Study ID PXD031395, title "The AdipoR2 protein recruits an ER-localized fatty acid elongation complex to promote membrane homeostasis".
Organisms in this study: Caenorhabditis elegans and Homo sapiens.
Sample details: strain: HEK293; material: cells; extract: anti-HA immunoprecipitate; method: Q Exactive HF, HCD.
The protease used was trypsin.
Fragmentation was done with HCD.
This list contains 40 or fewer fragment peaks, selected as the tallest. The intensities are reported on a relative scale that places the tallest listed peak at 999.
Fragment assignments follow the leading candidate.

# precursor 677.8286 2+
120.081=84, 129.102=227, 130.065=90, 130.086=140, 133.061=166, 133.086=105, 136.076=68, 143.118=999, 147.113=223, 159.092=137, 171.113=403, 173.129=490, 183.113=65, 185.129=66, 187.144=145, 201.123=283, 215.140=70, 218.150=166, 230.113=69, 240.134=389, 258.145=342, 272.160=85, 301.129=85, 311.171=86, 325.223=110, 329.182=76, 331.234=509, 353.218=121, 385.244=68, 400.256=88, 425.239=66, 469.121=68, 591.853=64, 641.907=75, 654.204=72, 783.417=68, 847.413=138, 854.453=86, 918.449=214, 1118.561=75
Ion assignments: 129.10 y1-H2O+, 130.09 y1-NH3+, 143.12 a2+, 147.11 y1+, 159.09 imm W, 171.11 b2+, 185.13 internal-LA, 201.12 y2-NH3+, 218.15 y2+, 240.13 b3-H2O+, 258.15 b3+, 272.16 internal-SLA, 301.13 internal-NW, 331.23 y3+, 353.22 b4-H2O+, 385.24 internal-ISLA, 469.12 internal-WMC(triox)
Putative peptide: GISLANWMC(triox)LAK, 35%
Observed mass: 1353.643 Da